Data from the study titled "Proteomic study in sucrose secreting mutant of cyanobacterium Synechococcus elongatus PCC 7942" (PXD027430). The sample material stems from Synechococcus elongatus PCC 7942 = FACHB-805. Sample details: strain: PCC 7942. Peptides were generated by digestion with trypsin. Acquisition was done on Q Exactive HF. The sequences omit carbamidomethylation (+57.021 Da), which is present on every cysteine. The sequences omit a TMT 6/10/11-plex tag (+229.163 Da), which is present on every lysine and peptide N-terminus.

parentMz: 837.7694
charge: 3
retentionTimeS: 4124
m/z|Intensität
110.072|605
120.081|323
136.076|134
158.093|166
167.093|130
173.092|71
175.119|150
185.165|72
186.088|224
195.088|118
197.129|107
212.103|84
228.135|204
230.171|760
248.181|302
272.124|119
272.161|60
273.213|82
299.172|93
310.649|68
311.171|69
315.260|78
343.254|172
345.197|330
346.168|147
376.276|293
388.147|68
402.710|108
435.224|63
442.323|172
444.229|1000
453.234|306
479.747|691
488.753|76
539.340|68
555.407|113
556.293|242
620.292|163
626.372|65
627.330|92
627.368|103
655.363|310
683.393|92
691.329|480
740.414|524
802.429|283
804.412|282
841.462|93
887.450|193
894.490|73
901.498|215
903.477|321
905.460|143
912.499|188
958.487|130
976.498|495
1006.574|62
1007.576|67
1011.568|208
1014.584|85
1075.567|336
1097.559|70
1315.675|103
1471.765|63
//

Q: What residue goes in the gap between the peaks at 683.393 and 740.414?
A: Gap 57.021: glycine (G), residue mass 57.021.

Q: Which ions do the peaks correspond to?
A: y1 376.28, y2 539.34, y3 626.37, y4 683.39, y5 740.41, y6 903.48, y8 1097.56, b1 345.20, b3 556.29, b4 655.36, b5 802.43, b6 901.50, b7 1014.58, b10 1315.68, b12 1471.77, a4 627.37, int(DVG) 272.12, int(PNV) 311.17, H immonium 110.07, F immonium 120.08, Y immonium 136.08, cleaved tag 230.17

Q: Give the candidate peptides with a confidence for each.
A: DPNVFVLGEDVGHYGGSYK, 0.99

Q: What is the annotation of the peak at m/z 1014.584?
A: m/z 1014.584: b7, the first 7 residues (DPNVFVL), charge 1+.

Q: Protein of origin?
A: Pyruvate/2-oxoglutarate dehydrogenase complex dehydrogenase (E1) component (Synpcc7942_0143, Q31RZ4), residues 21 to 39.